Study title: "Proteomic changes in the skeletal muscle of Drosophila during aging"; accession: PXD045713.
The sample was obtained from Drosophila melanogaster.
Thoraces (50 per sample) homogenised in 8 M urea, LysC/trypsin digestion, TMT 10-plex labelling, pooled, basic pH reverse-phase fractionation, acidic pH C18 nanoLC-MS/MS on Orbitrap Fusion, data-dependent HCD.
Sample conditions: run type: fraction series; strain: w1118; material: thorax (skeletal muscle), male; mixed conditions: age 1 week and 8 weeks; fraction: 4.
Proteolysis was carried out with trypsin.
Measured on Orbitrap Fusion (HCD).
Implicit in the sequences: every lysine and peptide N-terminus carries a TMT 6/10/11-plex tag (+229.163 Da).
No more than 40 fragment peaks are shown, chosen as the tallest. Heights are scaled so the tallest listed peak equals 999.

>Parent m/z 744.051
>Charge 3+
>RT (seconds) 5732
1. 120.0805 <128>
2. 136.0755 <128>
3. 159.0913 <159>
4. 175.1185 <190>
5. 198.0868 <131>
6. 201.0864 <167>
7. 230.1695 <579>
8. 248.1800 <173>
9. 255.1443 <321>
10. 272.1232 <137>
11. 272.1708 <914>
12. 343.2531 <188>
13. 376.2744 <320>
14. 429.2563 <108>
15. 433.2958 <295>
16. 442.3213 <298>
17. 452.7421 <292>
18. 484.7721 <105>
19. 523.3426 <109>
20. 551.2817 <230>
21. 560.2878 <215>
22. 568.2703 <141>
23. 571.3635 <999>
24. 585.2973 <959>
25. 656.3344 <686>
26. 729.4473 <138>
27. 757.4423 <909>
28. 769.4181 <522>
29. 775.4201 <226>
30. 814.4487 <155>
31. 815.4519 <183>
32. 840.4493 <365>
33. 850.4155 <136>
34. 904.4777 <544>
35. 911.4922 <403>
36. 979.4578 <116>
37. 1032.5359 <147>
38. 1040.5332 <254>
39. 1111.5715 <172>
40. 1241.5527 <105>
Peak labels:
175.1185: y_1+
272.1708: y_2+
585.2973: y_5+
656.3344: y_6+
769.4181: y_7+
840.4493: y_8+
911.4922: y_9+
1040.5332: y_10+
1111.5715: y_11+
343.2531: b_1+
442.3213: b_2+
571.3635: b_3+
757.4423: b_4+
904.4777: b_5+
1032.5359: b_6+
255.1443: y_2-NH3+
568.2703: y_5-NH3+
729.4473: a_4+
201.0864: int AE
272.1232: int AEA
159.0913: Imm-W
230.1695: intact tag
Candidate: LVEWM[+15.9949]QSAEAALAPSEPR
Chance of being right: 99%
Calculated mass: 2229.1303 Da; Matched intensity: 74%; Cleavages seen: 15 of 17; Protein's organism: Drosophila melanogaster; Measured neutral mass: 2229.131 Da